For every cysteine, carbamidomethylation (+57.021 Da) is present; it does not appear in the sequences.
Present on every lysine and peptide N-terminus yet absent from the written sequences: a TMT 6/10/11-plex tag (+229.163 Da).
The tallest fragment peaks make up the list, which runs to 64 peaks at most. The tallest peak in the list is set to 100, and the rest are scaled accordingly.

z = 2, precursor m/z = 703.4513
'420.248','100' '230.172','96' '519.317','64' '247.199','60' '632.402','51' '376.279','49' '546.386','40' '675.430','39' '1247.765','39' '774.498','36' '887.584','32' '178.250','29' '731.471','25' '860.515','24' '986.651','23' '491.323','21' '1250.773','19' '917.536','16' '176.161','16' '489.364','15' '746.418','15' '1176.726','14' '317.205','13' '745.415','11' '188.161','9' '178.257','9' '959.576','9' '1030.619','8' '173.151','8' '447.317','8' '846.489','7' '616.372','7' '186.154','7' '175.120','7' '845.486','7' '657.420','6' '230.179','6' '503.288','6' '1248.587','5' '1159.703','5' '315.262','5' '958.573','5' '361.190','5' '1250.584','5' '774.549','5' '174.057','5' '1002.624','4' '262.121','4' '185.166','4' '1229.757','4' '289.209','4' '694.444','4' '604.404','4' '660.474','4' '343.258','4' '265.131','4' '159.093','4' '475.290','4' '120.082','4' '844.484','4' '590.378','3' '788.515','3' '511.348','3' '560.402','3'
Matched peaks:
420.248  b1+
230.172  whole tag
519.317  b2+
632.402  b3+
376.279  y1+
546.386  y3+
675.430  y4+
774.498  y5+
887.584  y6+
731.471  b4+
860.515  b5+
986.651  y7+
491.323  a2+
917.536  b6+
489.364  y2+
1030.619  b7+
657.420  y4-H2O+
1002.624  a7+
694.444  p-H2O++
604.404  a3+
159.093  imm(W)
Interpretation: W[Trp->Kynurenin]VLVEGLK
Est. probability: 90%
Error: +9.5 ppm
Neutral mass: 1404.888 Da

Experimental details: The sample comes from Desulfitobacterium hafniense DCB-2. Experimental condition: strain: DCB-2; material: cells; extract: OFF-Gel peptide fraction; fraction: 07. Proteolytic enzyme: trypsin. How were the spectra acquired? On Orbitrap Fusion Lumos, using HCD.